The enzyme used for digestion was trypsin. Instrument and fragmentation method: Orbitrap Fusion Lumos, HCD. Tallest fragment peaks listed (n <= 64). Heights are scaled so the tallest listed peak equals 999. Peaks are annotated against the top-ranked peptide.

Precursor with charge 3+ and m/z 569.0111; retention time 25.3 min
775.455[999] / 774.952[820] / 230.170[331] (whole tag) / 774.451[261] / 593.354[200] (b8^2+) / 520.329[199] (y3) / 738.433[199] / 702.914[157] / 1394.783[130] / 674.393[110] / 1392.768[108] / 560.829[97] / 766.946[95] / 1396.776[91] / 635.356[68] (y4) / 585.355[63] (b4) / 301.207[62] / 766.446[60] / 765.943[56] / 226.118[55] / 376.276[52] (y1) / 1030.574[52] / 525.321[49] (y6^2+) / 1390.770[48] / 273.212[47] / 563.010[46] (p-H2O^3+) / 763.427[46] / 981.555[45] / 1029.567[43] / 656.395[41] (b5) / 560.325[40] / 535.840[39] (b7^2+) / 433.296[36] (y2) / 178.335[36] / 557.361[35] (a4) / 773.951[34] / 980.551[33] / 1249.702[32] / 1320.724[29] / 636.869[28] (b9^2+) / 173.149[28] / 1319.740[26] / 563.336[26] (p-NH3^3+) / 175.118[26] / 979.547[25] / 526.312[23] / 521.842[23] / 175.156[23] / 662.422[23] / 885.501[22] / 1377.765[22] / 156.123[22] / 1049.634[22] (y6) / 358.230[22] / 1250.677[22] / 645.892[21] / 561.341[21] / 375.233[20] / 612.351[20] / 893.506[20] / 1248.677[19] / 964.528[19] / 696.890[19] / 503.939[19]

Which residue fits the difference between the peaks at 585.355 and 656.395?
A residue mass of 71.037, that of alanine (A), matches the observed gap of 71.040.

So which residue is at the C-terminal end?
K (lysine).

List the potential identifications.
(ac)-AGGK(tmt)AGK(tmt)DSGK(tmt)
Probability: 99%

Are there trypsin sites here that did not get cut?
Yes; the enzyme missed 2, after K4 and K7.

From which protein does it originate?
Histone H2A.Z (H2AZ1, P0C0S5), residues 2 to 12 (not unique: other genes encoding it, 1).

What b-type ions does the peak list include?
b4, b5, b7, b8 and b9.

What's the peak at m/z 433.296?
Peak m/z 433.296 -> y2: the last 2 residues (GK), charge 1+.